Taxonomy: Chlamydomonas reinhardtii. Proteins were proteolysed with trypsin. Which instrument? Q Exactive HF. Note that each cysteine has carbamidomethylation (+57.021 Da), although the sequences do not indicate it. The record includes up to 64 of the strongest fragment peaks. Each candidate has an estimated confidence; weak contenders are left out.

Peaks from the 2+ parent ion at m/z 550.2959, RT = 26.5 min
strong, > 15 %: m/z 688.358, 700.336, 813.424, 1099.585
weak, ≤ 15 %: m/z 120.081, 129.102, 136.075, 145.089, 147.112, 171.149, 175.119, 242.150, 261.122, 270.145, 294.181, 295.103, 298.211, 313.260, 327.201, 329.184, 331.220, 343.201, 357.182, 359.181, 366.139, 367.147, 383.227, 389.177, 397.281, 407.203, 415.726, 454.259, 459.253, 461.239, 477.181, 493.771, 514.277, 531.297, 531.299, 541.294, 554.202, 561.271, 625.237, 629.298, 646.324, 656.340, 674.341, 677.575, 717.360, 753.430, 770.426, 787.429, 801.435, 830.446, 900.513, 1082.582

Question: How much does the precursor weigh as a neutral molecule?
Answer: In daltons, 1098.577, from (m/z − 1.00728) × 2.

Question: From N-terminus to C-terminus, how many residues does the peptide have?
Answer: It has 10 residues.

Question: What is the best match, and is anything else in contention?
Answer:
#1 [Acetyl]-AGVLADAERR: 99%

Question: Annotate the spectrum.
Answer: 1099.585 is prec, 813.424 is y7-NH3, 700.336 is y6-NH3, 531.299 is y4, 270.145 is b3, 629.298 is y5-NH3, 830.446 is y7, 175.119 is y1, 717.360 is y6, 646.324 is y5, 242.150 is a3, 383.227 is b4, 415.726 is y7^2, 514.277 is y4-NH3, 493.771 is y9^2, 541.294 is prec-H2O^2, 331.220 is y2, 359.181 is y6^2, 454.259 is b5

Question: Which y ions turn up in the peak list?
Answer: y1, y2, y4, y5, y6, y7 and y9.

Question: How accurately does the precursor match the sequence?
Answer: Against the calculated m/z of 550.2964, the error is -0.8 ppm.

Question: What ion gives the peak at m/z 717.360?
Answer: The ion y6 accounts for m/z 717.360: the last 6 residues (ADAERR), charge 1+.